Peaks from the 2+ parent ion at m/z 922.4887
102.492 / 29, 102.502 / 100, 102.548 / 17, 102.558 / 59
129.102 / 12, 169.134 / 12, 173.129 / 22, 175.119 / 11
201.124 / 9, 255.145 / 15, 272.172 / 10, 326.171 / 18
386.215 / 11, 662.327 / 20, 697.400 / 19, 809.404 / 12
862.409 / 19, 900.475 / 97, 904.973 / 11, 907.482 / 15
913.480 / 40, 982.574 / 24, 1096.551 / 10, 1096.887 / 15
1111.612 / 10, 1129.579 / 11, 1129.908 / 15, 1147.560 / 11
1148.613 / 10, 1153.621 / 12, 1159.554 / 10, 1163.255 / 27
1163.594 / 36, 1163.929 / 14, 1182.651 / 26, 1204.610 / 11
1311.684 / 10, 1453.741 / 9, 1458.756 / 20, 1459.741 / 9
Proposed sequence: TQRFEAEATLGPLASPR 0.99
Modifications: none; Chemical formula: C80H130N24O26; Monoisotopic mass: 1842.9588 Da; Cleavages seen: 9 of 16; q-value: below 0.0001; Observed mass: 1842.963 Da; Order not shown by the fragments: T1-R3, A8-L10, P12-S15
Ion assignments: y1 175.119; y2 272.172; y7 697.400; y10 982.574; y11 1111.612; y12 1182.651; y13 1311.684; y14 1458.756; b3 386.215; b5 662.327; b7 862.409; b11 1204.610; y2-NH3 255.145; parent-H2O++ 913.480

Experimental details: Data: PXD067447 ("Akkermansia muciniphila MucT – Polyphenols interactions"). Sample organism: Akkermansia muciniphila ATCC BAA-835. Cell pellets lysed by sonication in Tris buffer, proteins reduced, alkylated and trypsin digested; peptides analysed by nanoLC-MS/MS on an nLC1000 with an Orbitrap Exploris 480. Experimental condition: strain: MucT (ATCC BAA-835); material: cells; medium: basal medium; treatment: vehicle control; time: 12 h. Protease: trypsin. MS instrument: Orbitrap Exploris 480 | fragmentation: HCD.